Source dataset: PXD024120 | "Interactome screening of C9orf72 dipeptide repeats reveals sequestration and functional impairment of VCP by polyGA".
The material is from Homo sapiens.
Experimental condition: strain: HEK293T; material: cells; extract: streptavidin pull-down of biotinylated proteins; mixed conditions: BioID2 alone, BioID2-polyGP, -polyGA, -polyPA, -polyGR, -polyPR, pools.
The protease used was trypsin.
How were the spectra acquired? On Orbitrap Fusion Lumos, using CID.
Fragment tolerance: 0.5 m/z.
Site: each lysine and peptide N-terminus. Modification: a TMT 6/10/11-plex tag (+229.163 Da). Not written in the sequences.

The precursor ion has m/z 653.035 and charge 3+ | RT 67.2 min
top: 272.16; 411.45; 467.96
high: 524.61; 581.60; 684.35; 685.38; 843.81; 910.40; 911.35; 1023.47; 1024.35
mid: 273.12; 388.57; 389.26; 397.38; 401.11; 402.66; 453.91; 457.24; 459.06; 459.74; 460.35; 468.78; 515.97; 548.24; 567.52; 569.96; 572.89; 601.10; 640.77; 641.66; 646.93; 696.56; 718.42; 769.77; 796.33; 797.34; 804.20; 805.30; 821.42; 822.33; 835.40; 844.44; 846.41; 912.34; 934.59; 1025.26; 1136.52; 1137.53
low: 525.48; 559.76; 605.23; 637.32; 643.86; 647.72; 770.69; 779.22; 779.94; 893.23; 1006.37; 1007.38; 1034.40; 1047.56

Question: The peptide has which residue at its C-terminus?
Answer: Residue: arginine (R).

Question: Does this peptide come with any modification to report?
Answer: No.

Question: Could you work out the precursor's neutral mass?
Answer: 1956.083 Da. Working: subtract the proton mass 1.00728 from the m/z, then multiply by 3.

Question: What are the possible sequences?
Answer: INLNHLLNFTFEPR
Probability: 99%
Next best: none close

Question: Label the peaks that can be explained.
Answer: y2 = 272.16, y3 = 401.11, y4 = 548.24, y6 = 796.33, y7 = 910.40, y8 = 1023.47, y9 = 1136.52, y10^2+ = 637.32, b2 = 457.24, b4 = 684.35, b5 = 821.42, b5^2+ = 411.45, b6 = 934.59, b6^2+ = 467.96, b7 = 1047.56, b7^2+ = 524.61, b8^2+ = 581.60, b12^2+ = 843.81, y9-H2O^2+ = 559.76, b10-H2O^2+ = 696.56, b4 isotope = 685.38, b5 isotope = 822.33, y8 isotope = 1024.35

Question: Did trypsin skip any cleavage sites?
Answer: There are none.